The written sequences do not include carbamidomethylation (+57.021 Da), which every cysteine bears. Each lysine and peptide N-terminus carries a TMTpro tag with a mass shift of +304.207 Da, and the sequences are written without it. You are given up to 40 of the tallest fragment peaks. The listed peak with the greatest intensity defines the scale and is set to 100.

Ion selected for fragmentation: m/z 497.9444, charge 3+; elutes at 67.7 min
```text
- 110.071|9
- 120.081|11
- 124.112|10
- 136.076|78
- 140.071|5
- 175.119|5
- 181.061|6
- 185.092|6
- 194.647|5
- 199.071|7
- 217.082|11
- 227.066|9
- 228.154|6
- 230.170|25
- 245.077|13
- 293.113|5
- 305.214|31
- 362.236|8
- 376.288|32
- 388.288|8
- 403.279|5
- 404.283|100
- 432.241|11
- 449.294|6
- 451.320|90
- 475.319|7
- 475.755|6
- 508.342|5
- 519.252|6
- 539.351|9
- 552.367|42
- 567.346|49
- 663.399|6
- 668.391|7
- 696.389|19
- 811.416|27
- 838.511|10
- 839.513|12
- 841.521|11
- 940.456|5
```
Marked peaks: 451.320 (y1), 552.367 (y2), 404.283 (b1), 567.346 (b2), 696.389 (b3), 811.416 (b4), 940.456 (b5), 663.399 (y3-18), 376.288 (a1), 539.351 (a2), 668.391 (a3), 217.082 (ED-28 internal), 227.066 (ED-18 internal), 245.077 (ED internal), 293.113 (YE internal), 136.076 (Imm-Y), 305.214 (cleaved tag)
Top hit: VYEDETK [very strong]
Mods: only the fixed ones | Bond coverage: 6 of 6 | Measured neutral mass: 1490.811 Da | Order taken from the database: none

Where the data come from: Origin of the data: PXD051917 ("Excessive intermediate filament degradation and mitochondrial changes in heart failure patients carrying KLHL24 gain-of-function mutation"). Species sampled: Homo sapiens. The sample was digested using trypsin. Measured on Orbitrap Exploris 480 (HCD).